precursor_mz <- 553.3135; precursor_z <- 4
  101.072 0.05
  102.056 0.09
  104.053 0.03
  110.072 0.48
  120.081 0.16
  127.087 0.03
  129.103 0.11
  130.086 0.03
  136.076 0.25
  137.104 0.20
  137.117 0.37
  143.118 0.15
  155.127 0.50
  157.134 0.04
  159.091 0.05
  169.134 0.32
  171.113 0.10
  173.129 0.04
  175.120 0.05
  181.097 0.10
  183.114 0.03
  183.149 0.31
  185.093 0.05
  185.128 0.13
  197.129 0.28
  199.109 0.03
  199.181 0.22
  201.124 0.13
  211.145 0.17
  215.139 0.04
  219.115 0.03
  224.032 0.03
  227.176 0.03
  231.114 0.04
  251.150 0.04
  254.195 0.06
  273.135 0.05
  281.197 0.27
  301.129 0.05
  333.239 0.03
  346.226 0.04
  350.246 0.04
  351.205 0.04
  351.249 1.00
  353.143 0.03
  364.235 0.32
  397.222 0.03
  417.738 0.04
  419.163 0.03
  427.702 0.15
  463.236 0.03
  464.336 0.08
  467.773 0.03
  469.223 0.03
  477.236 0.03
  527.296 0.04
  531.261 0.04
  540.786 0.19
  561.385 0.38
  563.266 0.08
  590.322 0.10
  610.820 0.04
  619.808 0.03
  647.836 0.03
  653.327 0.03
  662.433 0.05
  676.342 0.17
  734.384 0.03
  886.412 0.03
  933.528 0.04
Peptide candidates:
1. LLHYLGHVM[+15.9949]VNGPTTPIPVK[+8.0142] (prob. 99%)
Modified residues: oxidation on M9 and a heavy SILAC label on K20; Molecular formula: C96[13C]6H164N24[15N]2O26S; Calculated monoisotopic mass: 2209.2173 Da; Bond coverage: 13 of 19; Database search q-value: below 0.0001; Protein: Pyruvate carboxylase, mitochondrial (PC, P11498); Residues: 500-519; Precursor neutral mass: 2209.225 Da; Residues the ladder does not order: L5-H7, N11-T14
Assigned peaks: [(104.053, "imm. M"), (110.072, "imm. H"), (136.076, "imm. Y"), (137.117, "y_1-H2O"), (143.118, "int. LG-CO"), (155.127, "y_1"), (169.134, "int. PV-CO"), (171.113, "int. LG"), (181.097, "int. PT-H2O"), (183.149, "int. PI-CO"), (197.129, "int. PV"), (199.109, "int. PT"), (199.181, "a_2"), (211.145, "int. PI"), (227.176, "b_2"), (251.150, "int. LH"), (254.195, "y_2"), (273.135, "int. HY-CO"), (281.197, "y_5++"), (301.129, "int. HY"), (333.239, "y_3-H2O"), (346.226, "b_3-H2O"), (351.249, "y_3"), (364.235, "b_3"), (417.738, "b_7++"), (464.336, "y_4"), (527.296, "b_4"), (540.786, "b_9++"), (561.385, "y_5"), (590.322, "b_10++"), (662.433, "y_6"), (933.528, "b_8")]

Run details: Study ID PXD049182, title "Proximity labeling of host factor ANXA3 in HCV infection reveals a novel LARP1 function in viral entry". Sample conditions: organism: Homo sapiens; hepatitis C virus; strain: Huh7.5; material: cell lysate streptavidin pull-down; extract: biotinylated proteins, streptavidin enrichment, in-gel trypsin digest. The enzyme used for digestion was trypsin. Instrument: Q Exactive; fragmentation: HCD.